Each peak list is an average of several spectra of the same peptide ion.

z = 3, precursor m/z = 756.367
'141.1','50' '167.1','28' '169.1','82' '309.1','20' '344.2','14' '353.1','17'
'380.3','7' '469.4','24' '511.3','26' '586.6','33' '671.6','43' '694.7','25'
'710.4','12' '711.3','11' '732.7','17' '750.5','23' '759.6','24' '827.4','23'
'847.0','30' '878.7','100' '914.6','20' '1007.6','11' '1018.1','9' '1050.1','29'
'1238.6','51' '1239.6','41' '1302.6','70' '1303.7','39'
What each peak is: y3 +M[Oxidation]FR = 469.4, y11 = 1302.6, y13++ +SQ = 759.6, y16++ +PAA = 878.7, y16+++ = 586.6, y17++ +A = 914.6, y19+++ +PS = 671.6, y20++ +S = 1050.1, y21+++ +P = 732.7, b2 +AP = 169.1, b4 +SP = 353.1, b6 +SA = 511.3, a2 = 141.1, y20-H2O+++ or y20-NH3+++ = 694.7, y11 isotope = 1303.7
Leading candidate: APSPSAPAASQPADQHATLM[Oxidation]FR
ID confidence: strong
Mods: oxidation on M20 | Calculated mass: 2266.0801 Da | Bonds covered: 9 of 21 | Stretches of unproven order: P7-A9, S10-Q11, P12-L19, M20-R22

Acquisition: The sample was taken from Zea mays. Fragment ions were generated by HCD. Expect fragment mass errors of up to 0.5 m/z.